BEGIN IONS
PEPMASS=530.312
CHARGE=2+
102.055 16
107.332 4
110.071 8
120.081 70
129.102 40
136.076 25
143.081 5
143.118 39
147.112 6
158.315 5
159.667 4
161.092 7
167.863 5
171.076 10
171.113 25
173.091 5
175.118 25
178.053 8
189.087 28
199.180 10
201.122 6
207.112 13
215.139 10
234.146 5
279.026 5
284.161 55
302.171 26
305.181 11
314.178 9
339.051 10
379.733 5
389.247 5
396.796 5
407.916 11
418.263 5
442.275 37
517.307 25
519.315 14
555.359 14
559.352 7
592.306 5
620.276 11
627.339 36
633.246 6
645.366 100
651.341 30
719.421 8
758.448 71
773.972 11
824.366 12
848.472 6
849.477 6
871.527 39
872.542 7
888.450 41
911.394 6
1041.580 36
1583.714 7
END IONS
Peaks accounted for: 175.118 is y1 +R | 389.247 is y3 +LT | 517.307 is y4 +Q | 645.366 is y5 +Q | 758.448 is y6 +L | 379.733 is y6++ | 871.527 is y7 +L | 189.087 is b2 +ST | 302.171 is b3 +L | 314.178 is y5-H2O++ | 171.076 is b2-H2O | 284.161 is b3-H2O | 161.092 is a2
Top hit: STLLQQLTR
Probability: 99%
Lower-ranked matches: n/a
PTMs: none
Bond coverage: 6 of 8
Residues the ladder does not order: S1-T2, L7-T8

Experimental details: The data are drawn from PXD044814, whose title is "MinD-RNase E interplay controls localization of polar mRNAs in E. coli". The sample was obtained from Escherichia coli. Sample conditions: strain: chi1488 (minicell-producing); material: minicells (cell poles); extract: anti-GFP pull-down of MS2-GFP-bound RNA, on-bead tryptic digest. Digestion enzyme: trypsin. Spectra from Q Exactive Plus. The software merged each recognised isotope cluster into one peak at charge 1.